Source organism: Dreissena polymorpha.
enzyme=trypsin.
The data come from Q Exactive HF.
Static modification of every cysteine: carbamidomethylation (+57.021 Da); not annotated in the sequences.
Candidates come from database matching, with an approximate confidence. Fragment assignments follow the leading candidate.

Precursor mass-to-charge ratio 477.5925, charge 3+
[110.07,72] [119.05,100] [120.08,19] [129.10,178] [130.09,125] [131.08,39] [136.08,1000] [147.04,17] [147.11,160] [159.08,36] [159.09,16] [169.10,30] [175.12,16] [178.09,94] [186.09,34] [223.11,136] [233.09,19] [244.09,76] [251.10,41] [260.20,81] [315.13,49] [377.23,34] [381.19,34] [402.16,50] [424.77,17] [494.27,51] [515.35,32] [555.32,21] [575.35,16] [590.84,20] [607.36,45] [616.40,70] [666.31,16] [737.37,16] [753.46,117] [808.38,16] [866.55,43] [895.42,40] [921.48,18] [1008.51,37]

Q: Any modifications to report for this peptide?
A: No modification to report.

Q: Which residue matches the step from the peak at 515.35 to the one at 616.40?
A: The interval measures 101.05 and matches threonine (T), residue mass 101.05.

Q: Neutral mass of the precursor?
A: 1429.756 Da = 3 × (m/z − 1.00728).

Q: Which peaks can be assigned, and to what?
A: 147.11 -> y1, 260.20 -> y2, 515.35 -> y5, 616.40 -> y6, 753.46 -> y7, 377.23 -> y7^2, 866.55 -> y8, 555.32 -> y10^2, 590.84 -> y11^2, 251.10 -> b2, 129.10 -> y1-H2O, 130.09 -> y1-NH3, 424.77 -> y8-H2O^2, 233.09 -> b2-H2O, 223.11 -> a2, 131.08 -> internal SA-CO, 159.08 -> internal SA, 186.09 -> internal AN, 244.09 -> internal NE, 315.13 -> internal ANE, 402.16 -> internal SANE, 110.07 -> Imm-H, 136.08 -> Imm-Y

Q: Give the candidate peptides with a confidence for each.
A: YSANEIHTAALLK
Confidence in the match: 99%

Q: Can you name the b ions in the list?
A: b2.

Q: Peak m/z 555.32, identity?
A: At m/z 555.32: y10^2, corresponding to the last 10 residues (NEIHTAALLK), charge 2+.

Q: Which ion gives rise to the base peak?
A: m/z 136.08 is due to Imm-Y, that is, the immonium ion of tyrosine.